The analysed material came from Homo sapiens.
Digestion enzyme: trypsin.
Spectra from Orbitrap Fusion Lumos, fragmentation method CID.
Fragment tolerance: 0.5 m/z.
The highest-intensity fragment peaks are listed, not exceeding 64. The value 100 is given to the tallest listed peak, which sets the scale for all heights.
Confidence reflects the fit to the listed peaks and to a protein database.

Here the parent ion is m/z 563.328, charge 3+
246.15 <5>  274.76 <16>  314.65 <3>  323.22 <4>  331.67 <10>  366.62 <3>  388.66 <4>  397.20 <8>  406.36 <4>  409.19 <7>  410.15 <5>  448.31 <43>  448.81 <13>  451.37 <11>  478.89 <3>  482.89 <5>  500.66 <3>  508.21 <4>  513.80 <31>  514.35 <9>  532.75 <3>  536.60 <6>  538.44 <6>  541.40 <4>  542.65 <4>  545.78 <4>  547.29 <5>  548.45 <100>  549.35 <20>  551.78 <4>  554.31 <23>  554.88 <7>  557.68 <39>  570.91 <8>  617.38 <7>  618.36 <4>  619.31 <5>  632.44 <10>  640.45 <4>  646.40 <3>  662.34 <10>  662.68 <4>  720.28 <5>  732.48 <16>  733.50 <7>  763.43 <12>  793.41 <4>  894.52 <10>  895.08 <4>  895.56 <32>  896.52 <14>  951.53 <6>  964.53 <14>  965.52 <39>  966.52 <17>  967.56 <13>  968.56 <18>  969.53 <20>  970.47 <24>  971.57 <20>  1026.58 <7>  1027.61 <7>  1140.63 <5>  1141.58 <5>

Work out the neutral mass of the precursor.
The neutral mass is 1686.962 Da, from (m/z − 1.00728) × 3.

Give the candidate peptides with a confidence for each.
(tmtpro)-VSQLYMNPK(tmtpro) [0.99]

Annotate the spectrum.
274.76 (y2 2+); 331.67 (y3 2+); 397.20 (y4 2+); 448.31 (b5 2+); 451.37 (y1); 478.89 (y5 2+); 513.80 (b6 2+); 548.45 (y2); 549.35 (y2 isotope); 557.68 (precursor-H2O 3+); 570.91 (b7 2+); 662.34 (y3); 732.48 (b4); 733.50 (b4 isotope); 793.41 (y4); 895.56 (b5); 896.52 (b5 isotope); 1026.58 (b6); 1140.63 (b7)

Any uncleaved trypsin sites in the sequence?
No missed sites.

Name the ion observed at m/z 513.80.
The peak at m/z 513.80 is the ion b6 2+, which here means the first 6 residues (VSQLYM), charge 2+.